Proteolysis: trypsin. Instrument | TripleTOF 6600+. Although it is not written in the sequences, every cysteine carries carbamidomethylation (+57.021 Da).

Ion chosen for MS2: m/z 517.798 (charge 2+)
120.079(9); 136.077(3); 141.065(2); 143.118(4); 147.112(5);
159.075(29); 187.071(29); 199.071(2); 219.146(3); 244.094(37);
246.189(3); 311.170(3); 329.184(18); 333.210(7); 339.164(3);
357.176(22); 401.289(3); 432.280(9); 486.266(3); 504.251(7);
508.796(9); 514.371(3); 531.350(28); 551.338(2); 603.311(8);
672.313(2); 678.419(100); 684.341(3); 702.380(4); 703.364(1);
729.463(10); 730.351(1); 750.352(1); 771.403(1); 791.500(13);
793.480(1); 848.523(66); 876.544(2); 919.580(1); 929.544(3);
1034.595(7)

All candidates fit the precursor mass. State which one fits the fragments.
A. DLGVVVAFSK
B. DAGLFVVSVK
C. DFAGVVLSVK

B
Matched ions (b and y): 1 for A, 13 for B and 3 for C.

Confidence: 99%
Peak labels: 120.08 (immonium F); 147.11 (y1); 159.08 (a2); 187.07 (b2); 244.09 (b3); 329.18 (a4); 333.21 (y3); 339.16 (b4-H2O); 357.18 (b4); 432.28 (y4); 504.25 (b5); 508.80 (precursor-H2O++); 531.35 (y5); 603.31 (b6); 678.42 (y6); 702.38 (b7); 771.40 (b8-H2O); 791.50 (y7); 848.52 (y8)